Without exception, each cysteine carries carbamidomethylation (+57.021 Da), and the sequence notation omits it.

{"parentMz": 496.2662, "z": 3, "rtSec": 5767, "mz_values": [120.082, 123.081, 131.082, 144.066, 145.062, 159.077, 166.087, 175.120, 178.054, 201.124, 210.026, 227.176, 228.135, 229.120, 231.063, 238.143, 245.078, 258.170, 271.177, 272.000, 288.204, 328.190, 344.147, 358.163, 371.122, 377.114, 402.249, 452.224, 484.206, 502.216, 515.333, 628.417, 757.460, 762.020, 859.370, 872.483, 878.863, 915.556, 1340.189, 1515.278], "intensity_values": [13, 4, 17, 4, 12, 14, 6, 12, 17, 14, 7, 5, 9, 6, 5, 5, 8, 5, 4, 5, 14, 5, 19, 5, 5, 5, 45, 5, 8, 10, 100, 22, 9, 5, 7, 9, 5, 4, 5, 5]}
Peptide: SAIDDLDEILNIR, probability 99%
Molecular formula: C63H107N17O24; Theoretical neutral mass: 1485.7675 Da; Precursor mass error: +6.2 ppm; Bonds covered: 9 of 12; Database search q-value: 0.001
Identified fragments: 515.333 y4 | 402.249 y3 | 628.417 y5 | 344.147 int(IDD) | 131.082 a2 | 288.204 y2 | 159.077 b2 | 201.124 int(ID-28) | 175.120 y1 | 502.216 b5 | 228.135 int(LN) | 757.460 y6 | 872.483 y7 | 245.078 int(DE) | 484.206 b5-18 | 859.370 b8 | 229.120 int(ID) | 258.170 y4^2 | 231.063 int(DD) | 358.163 int(LDE) | 227.176 int(IL) | 271.177 y2-17

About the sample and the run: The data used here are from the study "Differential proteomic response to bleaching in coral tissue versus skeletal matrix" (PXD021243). The peptides result from digestion with trypsin. The mass spectrometer used was Q Exactive, with HCD as the fragmentation method.